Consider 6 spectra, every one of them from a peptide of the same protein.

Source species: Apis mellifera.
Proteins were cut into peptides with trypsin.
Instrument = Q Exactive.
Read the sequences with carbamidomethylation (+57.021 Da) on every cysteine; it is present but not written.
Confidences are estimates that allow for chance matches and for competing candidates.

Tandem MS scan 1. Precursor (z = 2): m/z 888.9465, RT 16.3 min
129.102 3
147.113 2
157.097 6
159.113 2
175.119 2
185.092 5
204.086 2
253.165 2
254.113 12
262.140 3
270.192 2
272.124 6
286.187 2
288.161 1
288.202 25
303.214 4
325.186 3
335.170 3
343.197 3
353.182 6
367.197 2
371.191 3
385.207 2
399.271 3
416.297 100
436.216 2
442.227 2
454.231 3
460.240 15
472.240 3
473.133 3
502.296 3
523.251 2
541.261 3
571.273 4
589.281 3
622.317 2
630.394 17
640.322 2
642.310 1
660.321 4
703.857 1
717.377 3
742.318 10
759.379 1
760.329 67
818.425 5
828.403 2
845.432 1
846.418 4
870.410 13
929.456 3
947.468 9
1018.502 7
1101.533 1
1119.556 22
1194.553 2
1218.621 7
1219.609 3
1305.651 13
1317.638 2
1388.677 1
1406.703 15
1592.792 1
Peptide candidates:
* SPSVTSVTAETKEPTDK: near certain, 99%
Annotated peaks:
129.102 3 y1-18
147.113 2 y1
157.097 6 a2
159.113 2 n/a
175.119 2 n/a
185.092 5 b2
204.086 2 n/a
253.165 2 n/a
254.113 12 b3-18
262.140 3 y2
270.192 2 n/a
272.124 6 b3
286.187 2 n/a
288.161 1 n/a
288.202 25 n/a
303.214 4 n/a
325.186 3 n/a
335.170 3 n/a
343.197 3 a4
353.182 6 b4-18
367.197 2 n/a
371.191 3 b4
385.207 2 int(PSVT)
399.271 3 n/a
416.297 100 n/a
436.216 2 n/a
442.227 2 y4-18
454.231 3 b5-18
460.240 15 y4
472.240 3 b5
473.133 3 n/a
502.296 3 n/a
523.251 2 n/a
541.261 3 b6-18
571.273 4 y5-18
589.281 3 y5
622.317 2 n/a
630.394 17 n/a
640.322 2 n/a
642.310 1 n/a
660.321 4 n/a
703.857 1 y13^2
717.377 3 y6
742.318 10 n/a
759.379 1 n/a
760.329 67 n/a
818.425 5 y7
828.403 2 n/a
845.432 1 y16^2
846.418 4 n/a
870.410 13 n/a
929.456 3 y8-18
947.468 9 y8
1018.502 7 y9
1101.533 1 y10-18
1119.556 22 y10
1194.553 2 n/a
1218.621 7 y11
1219.609 3 n/a
1305.651 13 y12
1317.638 2 n/a
1388.677 1 y13-18
1406.703 15 y13
1592.792 1 y15

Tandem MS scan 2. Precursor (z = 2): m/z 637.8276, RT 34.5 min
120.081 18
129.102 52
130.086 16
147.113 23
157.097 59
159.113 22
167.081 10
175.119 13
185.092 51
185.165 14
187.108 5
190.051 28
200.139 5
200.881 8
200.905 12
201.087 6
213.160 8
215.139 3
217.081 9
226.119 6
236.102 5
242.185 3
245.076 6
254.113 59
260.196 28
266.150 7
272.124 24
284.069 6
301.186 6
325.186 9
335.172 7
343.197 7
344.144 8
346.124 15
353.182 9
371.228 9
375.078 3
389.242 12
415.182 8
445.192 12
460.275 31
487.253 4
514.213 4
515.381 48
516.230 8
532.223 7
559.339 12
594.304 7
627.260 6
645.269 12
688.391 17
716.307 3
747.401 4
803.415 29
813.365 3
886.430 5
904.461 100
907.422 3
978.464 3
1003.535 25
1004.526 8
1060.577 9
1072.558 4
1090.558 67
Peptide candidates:
* SPSVTDEVAELK: near certain, 99%
Annotated peaks:
120.081 18 n/a
129.102 52 y1-18
130.086 16 y1-17
147.113 23 y1
157.097 59 a2
159.113 22 int(SV-28)
167.081 10 b2-18
175.119 13 n/a
185.092 51 b2
185.165 14 n/a
187.108 5 int(SV)
190.051 28 n/a
200.139 5 n/a
200.881 8 n/a
200.905 12 n/a
201.087 6 int(AE)
213.160 8 n/a
215.139 3 n/a
217.081 9 int(TD)
226.119 6 n/a
236.102 5 n/a
242.185 3 y2-18
245.076 6 int(DE)
254.113 59 b3-18
260.196 28 y2
266.150 7 n/a
272.124 24 b3
284.069 6 n/a
301.186 6 n/a
325.186 9 n/a
335.172 7 n/a
343.197 7 n/a
344.144 8 int(DEV)
346.124 15 int(TDE)
353.182 9 b4-18
371.228 9 y3-18
375.078 3 n/a
389.242 12 y3
415.182 8 int(DEVA)
445.192 12 int(VTDE)
460.275 31 y4
487.253 4 n/a
514.213 4 n/a
515.381 48 n/a
516.230 8 n/a
532.223 7 n/a
559.339 12 y5
594.304 7 y11^2
627.260 6 n/a
645.269 12 n/a
688.391 17 y6
716.307 3 b7
747.401 4 n/a
803.415 29 y7
813.365 3 n/a
886.430 5 b9
904.461 100 y8
907.422 3 n/a
978.464 3 n/a
1003.535 25 y9
1004.526 8 n/a
1060.577 9 n/a
1072.558 4 y10-18
1090.558 67 y10

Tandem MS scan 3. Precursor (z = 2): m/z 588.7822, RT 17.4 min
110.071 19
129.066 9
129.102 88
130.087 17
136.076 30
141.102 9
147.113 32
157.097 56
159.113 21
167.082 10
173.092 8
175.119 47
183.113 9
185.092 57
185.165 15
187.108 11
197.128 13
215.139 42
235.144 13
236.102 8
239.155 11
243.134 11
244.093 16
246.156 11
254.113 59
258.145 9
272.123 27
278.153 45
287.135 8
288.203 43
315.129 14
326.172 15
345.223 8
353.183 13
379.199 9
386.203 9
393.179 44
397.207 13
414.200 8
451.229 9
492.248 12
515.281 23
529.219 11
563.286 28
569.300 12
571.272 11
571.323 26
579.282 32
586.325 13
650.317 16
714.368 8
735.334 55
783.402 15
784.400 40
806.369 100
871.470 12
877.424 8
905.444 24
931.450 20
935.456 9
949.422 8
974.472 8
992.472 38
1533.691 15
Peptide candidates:
* SPSVAGDAVDMK: near certain, 99%
Annotated peaks:
110.071 19 n/a
129.066 9 int(AG)
129.102 88 y1-18
130.087 17 y1-17
136.076 30 n/a
141.102 9 n/a
147.113 32 y1
157.097 56 a2
159.113 21 int(SV-28)
167.082 10 b2-18
173.092 8 n/a
175.119 47 n/a
183.113 9 n/a
185.092 57 b2
185.165 15 n/a
187.108 11 int(SV)
197.128 13 n/a
215.139 42 n/a
235.144 13 n/a
236.102 8 n/a
239.155 11 n/a
243.134 11 n/a
244.093 16 int(AGD)
246.156 11 n/a
254.113 59 b3-18
258.145 9 int(SVA)
272.123 27 b3
278.153 45 y2
287.135 8 n/a
288.203 43 n/a
315.129 14 int(AGDA)
326.172 15 n/a
345.223 8 n/a
353.183 13 b4-18
379.199 9 n/a
386.203 9 n/a
393.179 44 y3
397.207 13 n/a
414.200 8 n/a
451.229 9 n/a
492.248 12 y4
515.281 23 n/a
529.219 11 n/a
563.286 28 y5
569.300 12 n/a
571.272 11 n/a
571.323 26 n/a
579.282 32 n/a
586.325 13 n/a
650.317 16 n/a
714.368 8 n/a
735.334 55 y7
783.402 15 n/a
784.400 40 n/a
806.369 100 y8
871.470 12 n/a
877.424 8 n/a
905.444 24 y9
931.450 20 n/a
935.456 9 n/a
949.422 8 n/a
974.472 8 n/a
992.472 38 y10
1533.691 15 n/a

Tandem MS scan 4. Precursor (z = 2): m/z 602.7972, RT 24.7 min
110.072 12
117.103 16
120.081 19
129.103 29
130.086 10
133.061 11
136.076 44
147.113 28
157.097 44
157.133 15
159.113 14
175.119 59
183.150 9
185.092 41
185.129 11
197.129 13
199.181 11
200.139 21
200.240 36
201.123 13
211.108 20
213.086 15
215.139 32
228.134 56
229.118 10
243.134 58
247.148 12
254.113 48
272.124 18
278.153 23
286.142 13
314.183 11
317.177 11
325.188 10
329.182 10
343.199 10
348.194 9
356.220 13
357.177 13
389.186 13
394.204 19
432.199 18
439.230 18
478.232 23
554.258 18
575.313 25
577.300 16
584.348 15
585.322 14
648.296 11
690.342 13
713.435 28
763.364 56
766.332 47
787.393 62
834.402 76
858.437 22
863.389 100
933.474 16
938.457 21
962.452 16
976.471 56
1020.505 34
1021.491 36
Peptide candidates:
* SPSVAGEVAEMK: near certain, 99%
Annotated peaks:
110.072 12 n/a
117.103 16 n/a
120.081 19 n/a
129.103 29 y1-18
130.086 10 y1-17
133.061 11 n/a
136.076 44 n/a
147.113 28 y1
157.097 44 a2
157.133 15 n/a
159.113 14 n/a
175.119 59 n/a
183.150 9 n/a
185.092 41 b2
185.129 11 n/a
197.129 13 n/a
199.181 11 n/a
200.139 21 n/a
200.240 36 n/a
201.123 13 n/a
211.108 20 n/a
213.086 15 n/a
215.139 32 n/a
228.134 56 int(VAG)
229.118 10 n/a
243.134 58 n/a
247.148 12 n/a
254.113 48 b3-18
272.124 18 b3
278.153 23 y2
286.142 13 int(GEV)
314.183 11 n/a
317.177 11 n/a
325.188 10 n/a
329.182 10 n/a
343.199 10 n/a
348.194 9 n/a
356.220 13 n/a
357.177 13 int(VAGE)
389.186 13 y3-18
394.204 19 n/a
432.199 18 n/a
439.230 18 n/a
478.232 23 y4
554.258 18 n/a
575.313 25 n/a
577.300 16 y5
584.348 15 n/a
585.322 14 n/a
648.296 11 n/a
690.342 13 n/a
713.435 28 n/a
763.364 56 y7
766.332 47 n/a
787.393 62 n/a
834.402 76 y8
858.437 22 n/a
863.389 100 n/a
933.474 16 y9
938.457 21 n/a
962.452 16 n/a
976.471 56 n/a
1020.505 34 y10
1021.491 36 n/a

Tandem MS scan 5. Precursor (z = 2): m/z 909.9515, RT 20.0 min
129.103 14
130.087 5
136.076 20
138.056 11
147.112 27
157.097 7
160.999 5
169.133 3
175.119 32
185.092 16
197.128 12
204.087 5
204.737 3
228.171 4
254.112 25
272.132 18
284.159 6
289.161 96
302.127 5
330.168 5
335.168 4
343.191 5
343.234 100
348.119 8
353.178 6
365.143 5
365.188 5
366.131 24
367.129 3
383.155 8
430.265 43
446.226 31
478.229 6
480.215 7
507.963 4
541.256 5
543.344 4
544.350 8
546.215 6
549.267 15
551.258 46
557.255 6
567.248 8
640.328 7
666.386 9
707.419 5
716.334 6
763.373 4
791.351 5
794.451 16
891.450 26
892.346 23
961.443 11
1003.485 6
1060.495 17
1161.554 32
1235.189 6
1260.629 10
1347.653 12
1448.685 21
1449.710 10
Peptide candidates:
* SPSVTSVTVEEKEPSDK: near certain, 99%
Annotated peaks:
129.103 14 y1-18
130.087 5 y1-17
136.076 20 n/a
138.056 11 n/a
147.112 27 y1
157.097 7 a2
160.999 5 n/a
169.133 3 n/a
175.119 32 n/a
185.092 16 b2
197.128 12 n/a
204.087 5 n/a
204.737 3 n/a
228.171 4 n/a
254.112 25 b3-18
272.132 18 n/a
284.159 6 int(PSV)
289.161 96 n/a
302.127 5 n/a
330.168 5 n/a
335.168 4 n/a
343.191 5 n/a
343.234 100 n/a
348.119 8 n/a
353.178 6 b4-18
365.143 5 n/a
365.188 5 n/a
366.131 24 n/a
367.129 3 n/a
383.155 8 n/a
430.265 43 n/a
446.226 31 y4
478.229 6 n/a
480.215 7 n/a
507.963 4 n/a
541.256 5 b6-18
543.344 4 n/a
544.350 8 n/a
546.215 6 n/a
549.267 15 n/a
551.258 46 n/a
557.255 6 y5-18
567.248 8 n/a
640.328 7 b7-18
666.386 9 n/a
707.419 5 n/a
716.334 6 y13-17^2
763.373 4 n/a
791.351 5 n/a
794.451 16 n/a
891.450 26 n/a
892.346 23 n/a
961.443 11 y8
1003.485 6 n/a
1060.495 17 y9
1161.554 32 y10
1235.189 6 n/a
1260.629 10 y11
1347.653 12 y12
1448.685 21 y13
1449.710 10 n/a

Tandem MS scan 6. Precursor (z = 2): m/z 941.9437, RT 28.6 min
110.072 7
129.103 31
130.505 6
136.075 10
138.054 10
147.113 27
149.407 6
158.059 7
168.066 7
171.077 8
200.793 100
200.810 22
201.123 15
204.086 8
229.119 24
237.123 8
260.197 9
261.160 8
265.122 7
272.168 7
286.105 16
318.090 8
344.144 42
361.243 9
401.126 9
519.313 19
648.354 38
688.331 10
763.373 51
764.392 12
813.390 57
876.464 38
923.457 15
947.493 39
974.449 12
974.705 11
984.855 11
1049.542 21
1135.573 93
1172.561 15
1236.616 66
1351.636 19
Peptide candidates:
* LDDSTDTSTAIDEGTTIK: near certain, 99%
Annotated peaks:
110.072 7 n/a
129.103 31 y1-18
130.505 6 n/a
136.075 10 n/a
138.054 10 n/a
147.113 27 y1
149.407 6 n/a
158.059 7 n/a
168.066 7 n/a
171.077 8 n/a
200.793 100 n/a
200.810 22 n/a
201.123 15 a2
204.086 8 n/a
229.119 24 b2
237.123 8 n/a
260.197 9 y2
261.160 8 n/a
265.122 7 n/a
272.168 7 n/a
286.105 16 n/a
318.090 8 int(DDS)
344.144 42 b3
361.243 9 y3
401.126 9 n/a
519.313 19 y5
648.354 38 y6
688.331 10 n/a
763.373 51 y7
764.392 12 n/a
813.390 57 n/a
876.464 38 y8
923.457 15 n/a
947.493 39 y9
974.449 12 n/a
974.705 11 n/a
984.855 11 n/a
1049.542 21 n/a
1135.573 93 y11
1172.561 15 n/a
1236.616 66 y12
1351.636 19 y13

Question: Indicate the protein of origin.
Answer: Microtubule-associated protein futsch (LOC725131, A0A7M7SP15).